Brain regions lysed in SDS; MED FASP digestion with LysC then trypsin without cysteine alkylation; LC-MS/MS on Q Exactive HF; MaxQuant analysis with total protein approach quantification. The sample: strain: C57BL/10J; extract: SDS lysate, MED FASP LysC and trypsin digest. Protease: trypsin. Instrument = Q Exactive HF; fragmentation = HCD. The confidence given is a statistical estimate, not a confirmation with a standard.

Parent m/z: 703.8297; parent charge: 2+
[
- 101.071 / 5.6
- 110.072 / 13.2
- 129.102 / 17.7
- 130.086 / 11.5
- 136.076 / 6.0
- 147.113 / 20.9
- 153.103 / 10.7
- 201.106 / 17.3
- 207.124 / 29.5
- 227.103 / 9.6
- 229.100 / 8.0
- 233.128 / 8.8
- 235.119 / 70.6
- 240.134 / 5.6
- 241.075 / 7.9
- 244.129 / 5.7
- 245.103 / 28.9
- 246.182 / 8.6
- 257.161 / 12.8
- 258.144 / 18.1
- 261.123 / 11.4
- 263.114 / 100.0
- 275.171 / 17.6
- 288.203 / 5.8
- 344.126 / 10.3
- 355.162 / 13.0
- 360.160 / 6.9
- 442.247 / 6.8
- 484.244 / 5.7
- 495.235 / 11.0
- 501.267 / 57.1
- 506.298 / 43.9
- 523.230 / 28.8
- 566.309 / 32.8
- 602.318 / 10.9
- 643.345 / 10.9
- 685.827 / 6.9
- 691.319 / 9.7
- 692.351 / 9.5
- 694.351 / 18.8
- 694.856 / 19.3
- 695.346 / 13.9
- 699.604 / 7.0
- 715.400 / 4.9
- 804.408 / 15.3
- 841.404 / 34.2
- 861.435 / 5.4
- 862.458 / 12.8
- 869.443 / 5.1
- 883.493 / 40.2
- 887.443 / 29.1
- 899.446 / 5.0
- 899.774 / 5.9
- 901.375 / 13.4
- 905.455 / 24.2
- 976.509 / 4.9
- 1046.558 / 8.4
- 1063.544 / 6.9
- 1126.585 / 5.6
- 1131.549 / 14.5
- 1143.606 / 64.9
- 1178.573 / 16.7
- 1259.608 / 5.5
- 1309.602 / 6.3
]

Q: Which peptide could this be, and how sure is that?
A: PMDSNGLADPYVK, probability 0.90

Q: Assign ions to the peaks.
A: 129.102 [y1-H2O]; 130.086 [y1-NH3]; 136.076 [Y immonium]; 147.113 [y1]; 201.106 [a2]; 229.100 [b2]; 246.182 [y2]; 344.126 [b3]; 506.298 [y4]; 692.351 [y6]; 862.458 [y8]; 901.375 [b9]; 976.509 [y9]; 1063.544 [y10]; 1178.573 [y11]; 1309.602 [y12]

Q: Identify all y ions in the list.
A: y1, y2, y4, y6, y8, y9, y10, y11 and y12.

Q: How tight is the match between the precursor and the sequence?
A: Calculation gives m/z 703.8347, hence an error of -7.0 ppm.